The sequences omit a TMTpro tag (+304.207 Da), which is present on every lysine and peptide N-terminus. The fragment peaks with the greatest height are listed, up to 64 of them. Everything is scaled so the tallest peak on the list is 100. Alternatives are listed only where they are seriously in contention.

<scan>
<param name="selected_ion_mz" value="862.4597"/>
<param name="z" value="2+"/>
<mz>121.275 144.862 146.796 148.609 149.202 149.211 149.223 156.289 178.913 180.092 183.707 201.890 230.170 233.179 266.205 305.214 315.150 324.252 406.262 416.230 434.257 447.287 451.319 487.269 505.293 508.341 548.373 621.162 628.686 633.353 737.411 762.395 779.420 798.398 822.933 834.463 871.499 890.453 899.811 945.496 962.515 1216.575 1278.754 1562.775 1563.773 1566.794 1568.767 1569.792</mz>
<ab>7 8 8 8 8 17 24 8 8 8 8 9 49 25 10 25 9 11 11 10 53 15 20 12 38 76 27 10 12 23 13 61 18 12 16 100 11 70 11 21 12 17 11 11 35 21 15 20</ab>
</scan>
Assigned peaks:
| m/z | ion |
|---|---|
| 451.319 | y1 |
| 508.341 | y2 |
| 737.411 | y4 |
| 834.463 | y5 |
| 962.515 | y6 |
| 434.257 | b1 |
| 505.293 | b2 |
| 633.353 | b3 |
| 762.395 | b4 |
| 890.453 | b5 |
| 1216.575 | b8 |
| 945.496 | y6-17 |
| 406.262 | a1 |
| 305.214 | tag ion |
Assignment: EAQEQPNDGK
Estimated confidence: almost certain, 99%
Competing matches: nothing close
PTMs: only the fixed ones; Calculated monoisotopic mass: 1722.9034 Da; Precursor error: +0.9 ppm; Matched intensity: 52%; Cleavages seen: 8 of 9; Protein's organism: Mus musculus; Precursor neutral mass: 1722.905 Da

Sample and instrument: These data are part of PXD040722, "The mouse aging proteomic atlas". Species sampled: Mus musculus. Sample conditions: strain: C57BL/6J; genotype: wild type; mixed in run: ages 6, 15, 24 and 30 months. Proteolysis was carried out with trypsin. What were the spectra measured on? Orbitrap Fusion Lumos.